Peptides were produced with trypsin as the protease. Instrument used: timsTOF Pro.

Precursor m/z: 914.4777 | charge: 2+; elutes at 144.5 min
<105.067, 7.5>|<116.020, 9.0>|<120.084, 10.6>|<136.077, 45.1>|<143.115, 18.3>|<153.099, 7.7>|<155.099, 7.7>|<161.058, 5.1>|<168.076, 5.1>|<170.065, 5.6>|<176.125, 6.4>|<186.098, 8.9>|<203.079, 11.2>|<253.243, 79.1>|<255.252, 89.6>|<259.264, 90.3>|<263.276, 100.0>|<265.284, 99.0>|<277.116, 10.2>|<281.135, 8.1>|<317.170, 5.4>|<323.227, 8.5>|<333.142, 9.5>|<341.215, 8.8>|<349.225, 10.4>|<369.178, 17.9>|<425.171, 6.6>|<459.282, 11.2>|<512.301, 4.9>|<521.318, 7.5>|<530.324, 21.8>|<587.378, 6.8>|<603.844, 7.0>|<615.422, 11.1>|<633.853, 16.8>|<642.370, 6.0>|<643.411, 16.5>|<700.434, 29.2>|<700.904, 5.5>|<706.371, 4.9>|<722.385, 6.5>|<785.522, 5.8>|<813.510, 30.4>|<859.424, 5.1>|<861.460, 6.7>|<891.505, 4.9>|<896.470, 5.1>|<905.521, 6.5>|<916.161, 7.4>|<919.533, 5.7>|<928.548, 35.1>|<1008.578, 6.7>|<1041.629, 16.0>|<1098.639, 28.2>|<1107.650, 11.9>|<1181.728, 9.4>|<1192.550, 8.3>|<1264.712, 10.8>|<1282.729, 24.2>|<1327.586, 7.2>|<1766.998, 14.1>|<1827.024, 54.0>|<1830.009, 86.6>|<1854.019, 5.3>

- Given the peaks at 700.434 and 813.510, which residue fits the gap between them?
  Observed difference: 113.076. Matching residue: leucine or isoleucine (L/I). Residue mass: 113.084.

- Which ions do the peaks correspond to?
  b2 +[TMTpro]-GP 459.282; b3 +A 530.324; b4 +I 643.411; b5 +G 700.434; b6 +I 813.510; b7 +D 928.548; b8 +L 1041.629; b9 +G 1098.639; b11-H2O 1282.729; a6 785.522; imm Y 136.077

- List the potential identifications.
  [TMTpro]-GPAIGIDLGTTYSC[Carbamidomethyl]V (prob. 0.99)